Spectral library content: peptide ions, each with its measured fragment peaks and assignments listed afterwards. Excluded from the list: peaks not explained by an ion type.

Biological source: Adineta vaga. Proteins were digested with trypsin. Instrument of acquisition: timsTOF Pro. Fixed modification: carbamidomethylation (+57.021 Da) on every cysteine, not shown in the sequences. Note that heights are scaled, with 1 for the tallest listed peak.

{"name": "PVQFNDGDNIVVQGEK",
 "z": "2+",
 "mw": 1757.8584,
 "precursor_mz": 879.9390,
 "Mz": [1287.617, 1058.550, 871.925, 871.420, 781.878, 773.372, 772.458, 701.320, 659.378, 642.342, 586.299, 560.304, 472.258, 461.237, 444.263, 333.177, 325.189],
 "y": [0.416, 0.297, 0.432, 0.324, 0.727, 0.144, 0.183, 0.335, 0.369, 0.176, 0.310, 1.000, 0.389, 0.889, 0.193, 0.276, 0.648],
 "annotation": ["y12", "y10", "precursor-NH3²⁺ 13C", "precursor-NH3²⁺", "y14²⁺", "y14-NH3²⁺", "y7", "b6", "y6", "y6-NH3", "b5", "y5", "b4", "y4", "a4", "y3", "b3"]}
Posterior probability: 99%